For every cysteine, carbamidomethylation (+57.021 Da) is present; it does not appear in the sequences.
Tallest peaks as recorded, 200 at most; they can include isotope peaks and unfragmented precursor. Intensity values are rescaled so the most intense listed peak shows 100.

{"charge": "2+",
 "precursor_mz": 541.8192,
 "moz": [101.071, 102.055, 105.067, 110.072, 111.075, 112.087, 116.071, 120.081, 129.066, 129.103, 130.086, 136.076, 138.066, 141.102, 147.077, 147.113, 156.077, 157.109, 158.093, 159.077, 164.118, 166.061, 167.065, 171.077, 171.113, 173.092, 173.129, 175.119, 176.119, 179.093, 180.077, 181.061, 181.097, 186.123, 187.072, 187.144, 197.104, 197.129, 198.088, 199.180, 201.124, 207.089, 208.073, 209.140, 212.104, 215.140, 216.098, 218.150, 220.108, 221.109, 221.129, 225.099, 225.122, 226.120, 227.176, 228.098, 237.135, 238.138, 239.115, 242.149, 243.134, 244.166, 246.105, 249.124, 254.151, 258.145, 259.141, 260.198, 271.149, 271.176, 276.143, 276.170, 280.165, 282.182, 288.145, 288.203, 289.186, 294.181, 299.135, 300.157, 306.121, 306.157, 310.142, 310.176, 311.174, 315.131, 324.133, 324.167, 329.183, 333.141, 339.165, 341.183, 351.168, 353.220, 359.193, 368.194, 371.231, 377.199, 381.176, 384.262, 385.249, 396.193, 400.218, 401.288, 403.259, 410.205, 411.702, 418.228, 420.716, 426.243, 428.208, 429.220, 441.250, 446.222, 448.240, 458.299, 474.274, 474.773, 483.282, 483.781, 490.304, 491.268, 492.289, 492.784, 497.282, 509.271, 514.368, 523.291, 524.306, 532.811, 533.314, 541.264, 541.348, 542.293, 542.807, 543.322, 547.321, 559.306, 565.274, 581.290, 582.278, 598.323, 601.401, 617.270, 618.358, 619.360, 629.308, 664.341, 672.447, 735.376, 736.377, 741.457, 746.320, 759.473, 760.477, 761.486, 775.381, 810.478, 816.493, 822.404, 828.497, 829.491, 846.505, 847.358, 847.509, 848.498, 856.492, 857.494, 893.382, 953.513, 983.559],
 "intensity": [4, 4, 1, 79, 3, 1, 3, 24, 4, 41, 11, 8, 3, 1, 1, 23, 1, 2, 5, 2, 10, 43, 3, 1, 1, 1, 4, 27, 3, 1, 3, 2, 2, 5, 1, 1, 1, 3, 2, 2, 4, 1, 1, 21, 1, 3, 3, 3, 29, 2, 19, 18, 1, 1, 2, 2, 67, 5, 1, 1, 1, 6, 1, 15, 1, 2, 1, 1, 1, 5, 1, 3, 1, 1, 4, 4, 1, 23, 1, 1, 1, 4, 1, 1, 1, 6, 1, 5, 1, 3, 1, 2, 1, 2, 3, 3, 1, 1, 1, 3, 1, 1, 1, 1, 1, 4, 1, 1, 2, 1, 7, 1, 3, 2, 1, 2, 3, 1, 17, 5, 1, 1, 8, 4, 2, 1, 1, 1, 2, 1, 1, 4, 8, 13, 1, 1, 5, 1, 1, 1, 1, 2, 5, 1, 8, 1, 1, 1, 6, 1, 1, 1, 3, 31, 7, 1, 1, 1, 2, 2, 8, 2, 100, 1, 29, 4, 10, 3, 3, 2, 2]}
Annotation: [(175.119, "y1"), (288.203, "y2"), (401.288, "y3"), (514.368, "y4"), (601.401, "y5"), (672.447, "y6"), (759.473, "y7"), (846.505, "y8"), (983.559, "y9"), (492.289, "y9++"), (237.135, "b2"), (324.167, "b3"), (157.109, "y1-H2O"), (158.093, "y1-NH3"), (271.176, "y2-NH3"), (384.262, "y3-NH3"), (741.457, "y7-H2O"), (371.231, "y7-H2O++"), (828.497, "y8-H2O"), (483.282, "y9-H2O++"), (306.157, "b3-H2O"), (664.341, "b7-H2O"), (209.140, "a2"), (532.811, "precursor-H2O++"), (159.077, "int. SA"), (173.129, "int. SI-CO"), (197.104, "int. HS-CO"), (199.180, "int. II-CO"), (201.124, "int. SI"), (207.089, "int. HS-H2O"), (225.099, "int. HS"), (227.176, "int. II"), (333.141, "int. SSAS"), (359.193, "int. SASI"), (110.072, "H immonium"), (112.087, "R-NH3 immonium"), (111.075, "H immonium 13C"), (238.138, "b2 13C"), (483.781, "y9-H2O++ 13C"), (533.314, "precursor-H2O++ 13C"), (760.477, "y7 13C"), (761.486, "y7 13C2"), (847.509, "y8 13C")]
Candidate: VHSSASIILR
Reliability: almost certain, 99%
Close rivals: none
Modifications: none
Calculated monoisotopic mass: 1081.6244 Da
Error: -0.5 ppm
Bond coverage: 9 of 9
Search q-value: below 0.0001
Taxon: Neurospora crassa
Measured neutral mass: 1081.624 Da
Stretches of unproven order: none

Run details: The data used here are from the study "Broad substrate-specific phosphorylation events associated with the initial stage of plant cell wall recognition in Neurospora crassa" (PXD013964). Taxonomy: Neurospora crassa. enzyme=trypsin. The spectra were recorded on Q Exactive.